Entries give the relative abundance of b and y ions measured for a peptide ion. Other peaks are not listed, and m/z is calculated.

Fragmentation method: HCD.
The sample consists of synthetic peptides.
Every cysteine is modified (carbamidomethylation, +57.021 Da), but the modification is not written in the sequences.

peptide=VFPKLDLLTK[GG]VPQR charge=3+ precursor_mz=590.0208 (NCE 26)
761.459  10000 y12^2+
400.230  5698 y3
499.299  2400 y4
247.144  2000 b2
842.484  2000 y6
421.746  1899 y6^2+
813.487  1400 b7
741.437  1300 y5
926.571  900 b8
371.222  700 y5^2+
684.916  600 b11^2+
635.382  500 b10^2+
834.993  500 y13^2+
1027.619  500 b9
478.288  400 y7^2+
534.830  300 y8^2+
700.403  300 b6
712.933  300 y11^2+
175.119  200 y1
200.619  200 y3^2+
344.197  200 b3
514.313  200 b9^2+
955.568  200 y7
250.153  100 y4^2+
303.178  100 y2
648.885  100 y10^2+
733.443  100 b12^2+
797.472  100 b13^2+
1296.763  100 y10

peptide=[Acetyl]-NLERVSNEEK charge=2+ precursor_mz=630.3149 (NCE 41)
147.113  10000 y1
855.432  8599 b7
555.289  6201 b4
270.145  6099 b2
984.474  5498 b8
276.155  3301 y2
399.187  2900 b3
741.389  2600 b6
654.357  1500 b5
1113.517  1400 b9
606.273  1000 y5
990.485  800 y8
405.198  600 y3
519.241  500 y4
705.341  500 y6
861.442  500 y7
1103.569  500 y9
371.198  300 b6^2+
431.225  300 y7^2+
552.288  200 y9^2+
327.682  100 b5^2+

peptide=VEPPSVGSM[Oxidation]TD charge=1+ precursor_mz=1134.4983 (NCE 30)
906.387  10000 y9
809.335  900 y8
609.324  600 b6
625.250  400 y6
229.118  200 b2
526.181  200 y5
666.346  200 b7
712.282  200 y7
753.378  200 b8
900.413  200 b9
326.171  100 b3
382.128  100 y3

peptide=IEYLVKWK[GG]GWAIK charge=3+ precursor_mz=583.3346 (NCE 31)
753.435  10000 y11^2+
817.956  4399 y12^2+
243.134  3601 b2
615.361  2400 y9^2+
671.903  2200 y10^2+
565.827  1899 y8^2+
1002.552  1600 y7
1130.647  1100 y8
406.197  900 b3
574.335  900 y5
147.113  800 y1
260.197  600 y2
816.473  600 y6
331.234  400 y3
1229.715  400 y9
501.780  300 y7^2+
932.524  300 b7
517.313  200 y4
519.281  200 b4
744.904  200 b11^2+

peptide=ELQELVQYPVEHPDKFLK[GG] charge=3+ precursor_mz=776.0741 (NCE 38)
861.483  10000 y6
1323.706  4900 y10
371.193  3701 b3
243.134  3501 b2
662.356  3401 y10^2+
649.403  2600 y4
998.542  2400 y7
764.430  1801 y5
500.235  1600 b4
1127.584  1300 y8
743.888  800 y11^2+
1486.769  800 y11
499.775  600 y7^2+
1226.653  600 y9
261.156  500 y1
564.296  400 y8^2+
733.370  400 b12^2+
613.319  300 b5
613.830  200 y9^2+

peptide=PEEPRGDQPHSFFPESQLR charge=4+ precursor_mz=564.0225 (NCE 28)
729.389  10000 y6
365.198  4651 y6^2+
410.855  3721 b11^3+
762.847  3489 b13^2+
459.878  3257 b12^3+
503.294  2791 y4
633.315  2559 y16^3+
689.313  2325 b12^2+
876.457  2325 y7
508.900  2094 b13^3+
632.336  1860 y5
719.343  1860 y18^3+
227.103  1628 b2
356.145  1395 b3
572.263  1395 b10^2+
615.779  1395 b11^2+
381.844  1163 b10^3+
438.732  930 y7^2+
175.119  698 y1
391.177  698 b7^2+
555.783  698 y9^2+
676.329  698 y17^3+
1023.526  465 y8
416.262  233 y3
909.406  233 b8
1110.558  233 y9

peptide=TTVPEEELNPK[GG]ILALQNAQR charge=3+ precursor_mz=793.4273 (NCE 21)
1039.055  10000 y17^2+
683.402  900 y11^2+
800.437  800 y7
203.103  700 b2
1088.590  700 y18^2+
302.171  600 b3
729.400  600 y6
913.521  600 y8
616.316  500 y5
1026.605  400 y9
488.258  300 y4
740.423  300 y12^2+
926.008  300 y15^2+
303.178  200 y2
861.487  200 y14^2+
990.529  200 y16^2+
1013.479  200 b9
1365.796  200 y11
796.965  100 y13^2+

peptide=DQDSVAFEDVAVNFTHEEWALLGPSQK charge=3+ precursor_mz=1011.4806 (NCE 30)
516.278  10000 y5
244.093  8198 b2
1244.611  5601 y22^2+
359.120  4700 b3
629.362  3701 y6
446.152  3601 b4
1209.092  3601 y21^2+
459.256  3501 y4
742.446  2300 y7
963.989  2200 y17^2+
1135.558  2200 y20^2+
1013.523  2100 y18^2+
813.483  1700 y8
1394.706  1700 y12
1257.647  1600 y11
999.562  1500 y9
1071.037  1500 y19^2+
928.471  1400 y16^2+
1495.754  1300 y13
878.936  1200 y15^2+
1128.605  1200 y10
1756.865  1100 y15
1294.145  1000 y23^2+
616.257  900 b6
545.220  800 b5
1395.174  700 y25^2+
275.171  600 y2
1337.661  600 y24^2+
1642.822  600 y14
147.113  300 y1
362.203  300 y3
697.857  200 y12^2+
763.326  200 b7
821.915  200 y14^2+

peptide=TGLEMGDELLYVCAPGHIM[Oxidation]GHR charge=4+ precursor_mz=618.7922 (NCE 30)
576.263  10000 y10^2+
460.730  8198 y8^2+
707.329  6602 y12^2+
625.798  6099 y11^2+
920.452  3799 y8
496.248  3401 y9^2+
946.419  3201 b9
833.335  2600 b8
763.871  2200 y13^2+
1059.503  1899 b10
991.489  1600 y9
175.119  1300 y1
417.534  1000 y11^3+
516.235  900 y4
629.319  700 y5
383.693  500 y6^2+
704.292  500 b7
159.076  400 b2
272.160  400 b3
401.203  400 b4
1222.566  400 b11
369.199  300 y3
384.511  300 y10^3+
412.203  300 y7^2+
532.244  300 b5
1151.520  300 y10
471.889  200 y12^3+

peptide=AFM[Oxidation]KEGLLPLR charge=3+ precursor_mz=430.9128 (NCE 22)
385.256  10000 y3
536.813  5200 y9^2+
793.391  2900 b7
193.132  1899 y3^2+
498.340  1500 y4
610.347  1300 y10^2+
219.113  700 b2
249.674  600 y4^2+
397.199  600 b7^2+
453.741  600 b8^2+
463.295  600 y8^2+
175.119  400 y1
680.307  400 b6
288.203  300 y2
668.445  300 y6
797.488  300 y7
906.475  300 b8
366.148  200 b3

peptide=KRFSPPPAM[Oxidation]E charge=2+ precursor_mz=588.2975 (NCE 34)
295.096  10000 y2
357.208  9800 b6^2+
441.253  8999 b8^2+
881.499  7100 b8
514.771  6602 b9^2+
713.409  4700 b6
148.060  4199 y1
463.186  3899 y4
519.304  3799 b4
405.735  3601 b7^2+
560.238  3401 y5
657.291  3301 y6
616.357  2400 b5
308.682  1801 b5^2+
285.203  900 b2
366.133  800 y3
810.462  600 b7
1028.535  400 b9
1047.493  300 y9
744.323  100 y7

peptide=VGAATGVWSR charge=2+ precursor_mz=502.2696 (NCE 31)
705.368  10000 y6
604.320  7402 y5
904.464  7100 y9
776.405  5801 y7
228.134  5200 b3
157.097  5098 b2
448.230  4399 y3
175.119  2900 y1
847.442  2900 y8
547.299  1300 y4
299.171  1200 b4
262.151  900 y2
353.188  600 y6^2+
400.219  400 b5
457.241  400 b6
388.706  200 y7^2+
829.420  200 b9

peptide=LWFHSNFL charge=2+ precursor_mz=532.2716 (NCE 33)
132.102  10000 y1
764.373  8599 y6
785.373  8501 b6
300.171  6699 b2
932.441  6099 b7
617.304  5601 y5
279.170  4700 y2
950.452  4099 y7
584.298  3601 b4
671.330  3501 b5